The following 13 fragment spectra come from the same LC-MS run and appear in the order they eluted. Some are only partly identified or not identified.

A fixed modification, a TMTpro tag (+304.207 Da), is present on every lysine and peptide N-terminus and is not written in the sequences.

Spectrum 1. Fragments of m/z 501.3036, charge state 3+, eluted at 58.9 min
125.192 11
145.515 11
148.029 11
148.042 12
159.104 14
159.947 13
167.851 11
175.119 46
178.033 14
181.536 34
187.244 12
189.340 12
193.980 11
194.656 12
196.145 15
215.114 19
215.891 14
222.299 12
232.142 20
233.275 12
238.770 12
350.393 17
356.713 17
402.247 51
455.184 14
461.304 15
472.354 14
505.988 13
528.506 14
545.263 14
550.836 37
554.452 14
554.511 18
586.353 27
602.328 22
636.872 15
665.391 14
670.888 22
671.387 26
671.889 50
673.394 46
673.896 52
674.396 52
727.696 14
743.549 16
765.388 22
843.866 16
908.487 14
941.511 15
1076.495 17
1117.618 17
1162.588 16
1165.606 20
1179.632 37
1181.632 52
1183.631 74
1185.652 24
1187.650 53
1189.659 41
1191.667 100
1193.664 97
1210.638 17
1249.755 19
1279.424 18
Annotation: 175.119 is y1; 232.142 is y2; 402.247 is y4; 602.328 is y6; 765.388 is y7; 550.836 is b4^2; 586.353 is b5^2; 215.114 is y2-NH3
Peptide call: KYAEAVGR 0.90
Intensity explained: 15%
Cleavages seen: 6 of 7

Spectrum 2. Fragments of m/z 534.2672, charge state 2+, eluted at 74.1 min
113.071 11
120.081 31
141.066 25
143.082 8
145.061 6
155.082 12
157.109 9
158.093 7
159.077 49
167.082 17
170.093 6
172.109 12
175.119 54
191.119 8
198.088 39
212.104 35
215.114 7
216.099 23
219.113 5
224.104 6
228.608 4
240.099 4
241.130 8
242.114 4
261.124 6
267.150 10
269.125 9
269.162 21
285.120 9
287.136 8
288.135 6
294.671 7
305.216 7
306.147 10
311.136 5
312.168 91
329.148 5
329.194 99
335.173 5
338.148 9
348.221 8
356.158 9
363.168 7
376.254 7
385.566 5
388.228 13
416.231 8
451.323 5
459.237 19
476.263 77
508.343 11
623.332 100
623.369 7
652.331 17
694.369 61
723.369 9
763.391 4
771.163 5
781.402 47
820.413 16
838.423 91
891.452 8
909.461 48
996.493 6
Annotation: -
Peptide call: none found

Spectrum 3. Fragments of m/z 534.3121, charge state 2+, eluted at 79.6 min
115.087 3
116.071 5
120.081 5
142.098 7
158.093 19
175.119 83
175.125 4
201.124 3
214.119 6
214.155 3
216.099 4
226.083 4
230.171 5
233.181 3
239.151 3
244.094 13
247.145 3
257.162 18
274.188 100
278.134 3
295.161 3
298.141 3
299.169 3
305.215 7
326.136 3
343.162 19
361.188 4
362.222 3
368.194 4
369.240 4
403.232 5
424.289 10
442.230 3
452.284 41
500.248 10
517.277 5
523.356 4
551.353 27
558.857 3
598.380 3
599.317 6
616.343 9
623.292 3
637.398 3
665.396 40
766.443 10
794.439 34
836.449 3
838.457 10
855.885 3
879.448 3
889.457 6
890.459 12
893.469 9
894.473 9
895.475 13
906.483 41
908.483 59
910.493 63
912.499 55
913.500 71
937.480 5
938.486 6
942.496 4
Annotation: -
Peptide call: no confident match

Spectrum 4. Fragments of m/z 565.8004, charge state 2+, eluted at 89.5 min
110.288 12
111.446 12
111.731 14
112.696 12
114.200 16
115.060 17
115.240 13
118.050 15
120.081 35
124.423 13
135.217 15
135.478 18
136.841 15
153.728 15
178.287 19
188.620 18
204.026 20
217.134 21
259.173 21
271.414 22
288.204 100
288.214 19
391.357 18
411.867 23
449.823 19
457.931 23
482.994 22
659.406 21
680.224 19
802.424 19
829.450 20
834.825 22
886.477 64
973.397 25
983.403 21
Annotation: -
Peptide call: unknown

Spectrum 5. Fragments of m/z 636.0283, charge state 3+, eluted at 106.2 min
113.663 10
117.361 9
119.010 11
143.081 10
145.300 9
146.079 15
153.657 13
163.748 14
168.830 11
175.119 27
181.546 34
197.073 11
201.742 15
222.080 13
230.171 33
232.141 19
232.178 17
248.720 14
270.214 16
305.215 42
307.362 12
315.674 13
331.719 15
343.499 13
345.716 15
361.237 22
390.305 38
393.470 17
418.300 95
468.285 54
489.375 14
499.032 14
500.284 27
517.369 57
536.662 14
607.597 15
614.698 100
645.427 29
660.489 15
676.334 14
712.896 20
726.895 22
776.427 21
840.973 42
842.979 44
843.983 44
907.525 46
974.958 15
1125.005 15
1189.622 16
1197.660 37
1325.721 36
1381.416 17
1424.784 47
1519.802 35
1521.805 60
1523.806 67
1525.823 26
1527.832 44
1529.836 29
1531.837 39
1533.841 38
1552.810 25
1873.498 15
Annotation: 175.119 is y1; 232.141 is y2; 500.284 is y6^2; 418.300 is b1; 517.369 is b2; 645.427 is b3; 907.525 is b5; 468.285 is y6-CH4SO^2; 1197.660 is y8-CH4SO; 1325.721 is y9-CH4SO; 1424.784 is y10-CH4SO; 390.305 is a1; 489.375 is a2; 614.698 is parent-CH4SO^3; 305.215 is cleaved tag
Peptide call: LVQFDTSM[Oxidation]KGR 0.75

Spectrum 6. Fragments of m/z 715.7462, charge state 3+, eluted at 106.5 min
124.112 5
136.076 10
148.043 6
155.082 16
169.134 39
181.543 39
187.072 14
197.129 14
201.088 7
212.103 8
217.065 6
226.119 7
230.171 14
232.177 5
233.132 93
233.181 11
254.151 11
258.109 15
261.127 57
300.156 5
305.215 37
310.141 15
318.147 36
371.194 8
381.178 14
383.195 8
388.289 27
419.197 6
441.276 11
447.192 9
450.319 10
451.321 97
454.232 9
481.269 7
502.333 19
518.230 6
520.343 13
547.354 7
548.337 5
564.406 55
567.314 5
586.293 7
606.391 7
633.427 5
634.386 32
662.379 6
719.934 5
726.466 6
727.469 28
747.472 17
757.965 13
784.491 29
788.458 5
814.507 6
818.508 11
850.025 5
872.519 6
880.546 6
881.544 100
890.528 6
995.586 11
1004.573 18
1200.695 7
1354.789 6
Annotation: -
Peptide call: no reliable match

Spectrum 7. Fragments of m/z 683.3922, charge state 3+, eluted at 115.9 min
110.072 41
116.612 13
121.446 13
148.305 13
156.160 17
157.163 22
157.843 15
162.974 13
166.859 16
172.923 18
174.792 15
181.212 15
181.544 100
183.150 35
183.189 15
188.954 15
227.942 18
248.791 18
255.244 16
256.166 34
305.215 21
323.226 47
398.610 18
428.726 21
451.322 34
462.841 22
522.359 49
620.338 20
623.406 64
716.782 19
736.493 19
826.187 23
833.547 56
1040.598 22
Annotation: -
Peptide call: none found

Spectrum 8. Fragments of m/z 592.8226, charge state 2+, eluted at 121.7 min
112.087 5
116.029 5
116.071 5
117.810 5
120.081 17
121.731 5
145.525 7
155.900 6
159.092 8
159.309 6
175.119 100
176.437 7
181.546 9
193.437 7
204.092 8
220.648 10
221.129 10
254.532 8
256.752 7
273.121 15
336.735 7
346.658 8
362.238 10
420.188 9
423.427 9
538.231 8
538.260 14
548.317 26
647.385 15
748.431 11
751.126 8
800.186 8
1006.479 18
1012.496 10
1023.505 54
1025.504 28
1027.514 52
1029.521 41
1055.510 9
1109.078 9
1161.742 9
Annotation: 175.119 is y1; 538.260 is y4; 362.238 is b1; 548.317 is b2; 647.385 is b3; 748.431 is b4; 273.121 is y2-NH3; 420.188 is y3-NH3; 112.087 is imm R-NH3; 120.081 is imm F; 159.092 is imm W
Peptide call: GWVTFDR 0.60

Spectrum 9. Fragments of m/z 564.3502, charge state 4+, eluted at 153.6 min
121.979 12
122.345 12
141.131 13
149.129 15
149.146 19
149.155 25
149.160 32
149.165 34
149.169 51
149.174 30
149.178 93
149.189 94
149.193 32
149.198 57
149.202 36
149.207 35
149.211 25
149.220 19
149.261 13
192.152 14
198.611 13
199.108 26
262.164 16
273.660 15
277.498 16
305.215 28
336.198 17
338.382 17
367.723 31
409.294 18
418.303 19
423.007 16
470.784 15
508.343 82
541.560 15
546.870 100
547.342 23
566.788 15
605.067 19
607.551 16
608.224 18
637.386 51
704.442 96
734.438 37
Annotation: 508.343 is y2; 637.386 is y3; 734.438 is y4; 367.723 is y4^2; 418.303 is b1; 547.342 is b2; 546.870 is b4^2; 704.442 is b7^2; 305.215 is cleaved tag
Peptide call: IEIKLSDIPEGK 0.90
Intensity explained: 34%
Cleavages seen: 7 of 11

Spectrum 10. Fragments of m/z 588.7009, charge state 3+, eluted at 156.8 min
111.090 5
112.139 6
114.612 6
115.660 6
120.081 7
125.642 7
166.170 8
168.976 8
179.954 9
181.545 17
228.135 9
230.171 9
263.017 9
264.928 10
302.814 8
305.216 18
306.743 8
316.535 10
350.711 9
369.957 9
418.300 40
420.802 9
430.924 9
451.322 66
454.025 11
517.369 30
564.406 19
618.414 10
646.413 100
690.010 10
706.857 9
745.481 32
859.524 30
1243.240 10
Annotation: 451.322 is y1; 564.406 is y2; 418.300 is b1; 517.369 is b2; 646.413 is b3; 745.481 is b4; 859.524 is b5; 618.414 is a3; 228.135 is internal-NL; 305.216 is cleaved tag
Peptide call: LVEVNLNNIK 0.95
Intensity explained: 63%
Cleavages seen: 7 of 9

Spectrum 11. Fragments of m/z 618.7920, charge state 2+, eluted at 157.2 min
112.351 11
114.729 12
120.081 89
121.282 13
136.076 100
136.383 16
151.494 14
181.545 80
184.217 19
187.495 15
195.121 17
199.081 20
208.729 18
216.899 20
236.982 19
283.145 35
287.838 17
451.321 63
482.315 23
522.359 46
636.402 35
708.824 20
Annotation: -
Peptide call: no reliable match

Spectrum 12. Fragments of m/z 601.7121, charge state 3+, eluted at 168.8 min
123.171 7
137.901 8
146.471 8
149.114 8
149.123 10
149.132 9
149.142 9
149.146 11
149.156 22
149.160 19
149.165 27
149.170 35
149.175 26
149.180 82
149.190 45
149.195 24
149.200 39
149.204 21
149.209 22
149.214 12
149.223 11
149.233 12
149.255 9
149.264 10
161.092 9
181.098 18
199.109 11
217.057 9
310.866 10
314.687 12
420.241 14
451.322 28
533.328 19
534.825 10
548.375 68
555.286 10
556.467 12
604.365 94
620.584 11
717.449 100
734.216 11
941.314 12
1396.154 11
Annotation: 451.322 is y1; 548.375 is y2; 420.241 is b1; 533.328 is b2; 604.365 is b3; 717.449 is b4
Peptide call: DLALPTLLNPK 0.80

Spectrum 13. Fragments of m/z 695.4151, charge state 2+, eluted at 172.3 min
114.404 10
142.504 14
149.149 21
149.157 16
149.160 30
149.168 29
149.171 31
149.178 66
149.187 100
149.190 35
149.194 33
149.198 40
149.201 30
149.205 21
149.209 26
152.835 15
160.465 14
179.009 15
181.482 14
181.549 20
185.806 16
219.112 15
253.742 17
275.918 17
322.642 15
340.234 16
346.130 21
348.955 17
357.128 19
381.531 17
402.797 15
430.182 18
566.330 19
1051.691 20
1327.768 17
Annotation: -
Peptide call: unassigned

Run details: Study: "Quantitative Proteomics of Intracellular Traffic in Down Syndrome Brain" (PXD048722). The material is from Mus musculus. The study asks whether chronic fluoxetine treatment in young adulthood changes the synaptic proteome of the cerebral cortex in the Ts65Dn Down syndrome mouse model compared with euploid littermates. Male trisomic and euploid mice received fluoxetine or water from 28 to 88 days of age (4 per group), and synaptic fractions were compared by multiplexed quantitative proteomics. The sample: strain: Ts65Dn x B6C3F1 offspring; material: cerebral cortex synaptic fraction; extract: Triton-insoluble synaptic fraction. Proteolysis: trypsin. Data were collected on Orbitrap Fusion.